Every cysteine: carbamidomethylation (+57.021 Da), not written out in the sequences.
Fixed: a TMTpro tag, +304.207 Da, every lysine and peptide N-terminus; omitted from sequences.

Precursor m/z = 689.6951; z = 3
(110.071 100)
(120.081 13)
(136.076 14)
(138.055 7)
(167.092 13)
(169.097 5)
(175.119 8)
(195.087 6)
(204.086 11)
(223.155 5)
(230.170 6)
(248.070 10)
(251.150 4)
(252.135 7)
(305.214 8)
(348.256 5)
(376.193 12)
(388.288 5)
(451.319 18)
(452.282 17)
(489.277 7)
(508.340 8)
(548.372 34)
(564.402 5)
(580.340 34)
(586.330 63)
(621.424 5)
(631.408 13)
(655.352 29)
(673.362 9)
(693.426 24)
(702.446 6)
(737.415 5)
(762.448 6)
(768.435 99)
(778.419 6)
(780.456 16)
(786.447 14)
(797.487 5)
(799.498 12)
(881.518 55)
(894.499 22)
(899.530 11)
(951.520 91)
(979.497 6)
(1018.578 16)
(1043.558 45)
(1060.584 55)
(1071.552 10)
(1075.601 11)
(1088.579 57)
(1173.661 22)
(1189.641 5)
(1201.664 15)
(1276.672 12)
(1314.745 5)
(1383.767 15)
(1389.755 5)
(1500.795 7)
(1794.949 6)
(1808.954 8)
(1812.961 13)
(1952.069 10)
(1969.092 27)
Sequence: FQLSNGHLLS(+79.97)PLGSGR (prob. 99%)
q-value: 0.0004
Observed mass: 2066.063 Da
What each peak is: 110.07 [imm. H]; 768.44 [y8-H3PO4+]; 951.52 [b6+]; 586.33 [y6+]; 1088.58 [b7+]; 881.52 [y9-H3PO4+]; 1060.58 [a7+]; 580.34 [b2+]; 655.35 [y7-H3PO4+]; 693.43 [b3+]; 1173.66 [a8+]; 894.50 [b5+]; 452.28 [b1+]; 1018.58 [y10-H3PO4+]; 780.46 [b4+]; 1201.66 [b8+]; 1383.77 [b10-H3PO4+]; 120.08 [imm. F]; 167.09 [int. GH-CO]; 1276.67 [y13-H3PO4+]; 376.19 [y4+]; 1075.60 [y11-H3PO4+]; 1071.55 [b7-NH3+]; 305.21 [intact tag]; 175.12 [y1+]; 489.28 [y5+]; 762.45 [b4-H2O+]; 195.09 [int. GH]; 979.50 [y9+]; 1389.76 [y14-H3PO4+]; 1189.64 [y12-H3PO4+]; 1314.75 [b9+]; 223.16 [int. HL-CO]; 251.15 [int. HL]

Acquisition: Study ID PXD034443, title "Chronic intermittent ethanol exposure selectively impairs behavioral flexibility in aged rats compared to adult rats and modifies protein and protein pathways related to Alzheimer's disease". Source organism: Rattus norvegicus. Sample conditions: material: hippocampus; time: aged (70 weeks old at start); extract: phosphopeptide enrichment; tmt mix: ethanol gavage and water gavage rats; fraction: 4. Proteins were proteolysed with trypsin. The peptides were measured on Q Exactive HF.